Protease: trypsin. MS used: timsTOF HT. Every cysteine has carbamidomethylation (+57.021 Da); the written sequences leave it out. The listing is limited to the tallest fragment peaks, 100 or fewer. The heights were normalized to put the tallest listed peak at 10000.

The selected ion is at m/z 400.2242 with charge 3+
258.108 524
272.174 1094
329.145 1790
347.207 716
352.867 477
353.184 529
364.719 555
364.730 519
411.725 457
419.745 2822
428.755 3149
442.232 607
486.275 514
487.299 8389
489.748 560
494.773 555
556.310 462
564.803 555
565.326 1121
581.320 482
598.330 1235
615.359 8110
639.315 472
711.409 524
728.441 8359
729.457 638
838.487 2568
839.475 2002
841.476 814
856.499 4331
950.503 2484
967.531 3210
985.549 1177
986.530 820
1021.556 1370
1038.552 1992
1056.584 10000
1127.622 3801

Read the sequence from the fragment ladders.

Precursor (3+) at m/z 400.2242: neutral mass 1197.651 Da.

Take water plus a proton (19.018) as the start and read the y series from the C-terminus:
y2 272.174: +253.156 = a gap (could be P + R, in either order)
y4 487.299: +215.125 = a gap (could be K + S, in either order)
y5 615.359: +128.060 = Q
y6 728.441: +113.082 = L/I
y7 856.499: +128.058 = Q
y8 985.549: +129.050 = E
y9 1056.584: +71.035 = A
y10 1127.622: +71.038 = A
Delta (MH+ - last y): 71.04 = A

From these steps alone: AAAEQLQ{215.125}{253.156}. Any L could be I.

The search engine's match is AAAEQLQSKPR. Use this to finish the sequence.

215.125: SK, 215.127 by calculation
253.156: PR, 253.154 by calculation
Whole peptide: calculated 1197.647 Da, measured 1197.651.

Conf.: very strong
Annotation: 258.108 EQ internal, 272.174 y2, 329.145 AEQ internal, 352.867 y9^3, 364.719 y6^2, 419.745 y7-H2O^2, 428.755 y7^2, 442.232 AEQL internal, 487.299 y4, 598.330 y5-NH3, 615.359 y5, 711.409 y6-NH3, 728.441 y6, 838.487 y7-H2O, 839.475 y7-NH3, 856.499 y7, 967.531 y8-H2O, 985.549 y8, 1056.584 y9, 1127.622 y10